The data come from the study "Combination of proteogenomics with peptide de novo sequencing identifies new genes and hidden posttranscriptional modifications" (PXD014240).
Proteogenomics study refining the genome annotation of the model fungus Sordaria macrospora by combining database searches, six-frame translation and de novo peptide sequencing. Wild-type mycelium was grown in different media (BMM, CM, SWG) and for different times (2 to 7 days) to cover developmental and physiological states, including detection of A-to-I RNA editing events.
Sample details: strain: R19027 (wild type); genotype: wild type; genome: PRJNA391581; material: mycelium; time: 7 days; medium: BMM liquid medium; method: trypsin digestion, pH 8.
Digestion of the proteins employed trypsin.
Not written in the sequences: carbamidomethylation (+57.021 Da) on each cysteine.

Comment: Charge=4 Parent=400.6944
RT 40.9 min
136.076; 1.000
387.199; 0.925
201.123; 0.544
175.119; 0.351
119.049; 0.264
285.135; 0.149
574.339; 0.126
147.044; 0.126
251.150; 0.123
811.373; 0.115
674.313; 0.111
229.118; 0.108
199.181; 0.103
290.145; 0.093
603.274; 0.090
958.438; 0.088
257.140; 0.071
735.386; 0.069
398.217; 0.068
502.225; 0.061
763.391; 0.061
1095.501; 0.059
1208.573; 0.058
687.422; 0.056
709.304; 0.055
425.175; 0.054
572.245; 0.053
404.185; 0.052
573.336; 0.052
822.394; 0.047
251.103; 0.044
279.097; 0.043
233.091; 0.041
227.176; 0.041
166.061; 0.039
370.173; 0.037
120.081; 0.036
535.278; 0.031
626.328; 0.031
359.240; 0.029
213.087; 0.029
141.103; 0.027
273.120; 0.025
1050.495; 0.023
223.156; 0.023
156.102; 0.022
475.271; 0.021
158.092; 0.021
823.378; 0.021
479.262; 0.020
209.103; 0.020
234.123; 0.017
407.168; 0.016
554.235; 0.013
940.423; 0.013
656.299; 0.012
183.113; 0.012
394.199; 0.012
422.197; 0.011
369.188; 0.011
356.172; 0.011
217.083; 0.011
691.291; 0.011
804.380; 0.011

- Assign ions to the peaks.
  175.119 (y1 +R) | 290.145 (y2 +D) | 387.199 (y3 +P) | 502.225 (y4 +D) | 603.274 (y5 +T) | 674.313 (y6 +A) | 811.373 (y7 +H) | 958.438 (y8 +F) | 1095.501 (y9 +H) | 1208.573 (y10 +L) | 279.097 (b2 +YD) | 158.092 (y1-NH3) | 273.120 (y2-NH3) | 369.188 (y3-H2O) | 370.173 (y3-NH3) | 656.299 (y6-H2O) | 940.423 (y8-H2O) | 251.103 (a2) | 199.181 (int IL-CO) | 201.123 (int DI-CO) | 209.103 (int HA) | 213.087 (int DP) | 217.083 (int TD) | 223.156 (int LH-CO) | 227.176 (int IL) | 229.118 (int DI) | 251.150 (int LH) | 257.140 (int HF-CO) | 285.135 (int HF) | 356.172 (int FHA) | 398.217 (int LHF) | 422.197 (int HFH) | 425.175 (int HATD) | 479.262 (int DILH) | 535.278 (int LHFH) | 120.081 (Imm-F) | 136.076 (Imm-Y)

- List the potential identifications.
  1. YDILHFHATDPDR (confidence 99%)